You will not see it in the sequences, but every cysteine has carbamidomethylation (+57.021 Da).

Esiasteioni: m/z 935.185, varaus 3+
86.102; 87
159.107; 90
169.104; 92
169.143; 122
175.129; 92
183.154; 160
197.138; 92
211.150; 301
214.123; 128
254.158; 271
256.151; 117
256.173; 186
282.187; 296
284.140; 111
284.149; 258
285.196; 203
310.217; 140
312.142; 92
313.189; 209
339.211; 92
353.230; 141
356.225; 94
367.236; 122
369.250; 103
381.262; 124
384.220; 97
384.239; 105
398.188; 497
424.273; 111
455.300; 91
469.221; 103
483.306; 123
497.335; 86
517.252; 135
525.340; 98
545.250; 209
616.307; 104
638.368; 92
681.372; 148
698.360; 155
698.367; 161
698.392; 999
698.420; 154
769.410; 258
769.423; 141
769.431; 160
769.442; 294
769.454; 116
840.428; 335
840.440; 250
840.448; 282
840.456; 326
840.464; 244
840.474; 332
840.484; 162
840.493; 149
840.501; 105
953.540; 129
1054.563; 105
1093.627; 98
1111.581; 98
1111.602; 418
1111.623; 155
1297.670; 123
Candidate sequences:
#1 GVGVVIAPWNFPVGISVGTIAAPLAAGNR (90%)
Calculated monoisotopic mass: 2802.5545 Da
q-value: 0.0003
Measured neutral mass: 2802.533 Da
Fragment assignments:
- b3, 214.123
- a4, 285.196
- b4, 313.189
- PVGI internal, 367.236
- GVVI internal, 369.250
- PWN internal, 398.188
- APWN internal, 469.221
- b6, 525.340
- PWNF internal, 545.250
- y7-NH3, 681.372
- y7, 698.392
- y8, 769.431
- y9, 840.464
- y10, 953.540
- y12-H2O, 1093.627
- y12, 1111.623

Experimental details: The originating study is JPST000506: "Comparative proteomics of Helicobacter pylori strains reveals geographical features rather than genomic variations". The sample: organism: Helicobacter pylori. Protein digestion was performed with trypsin.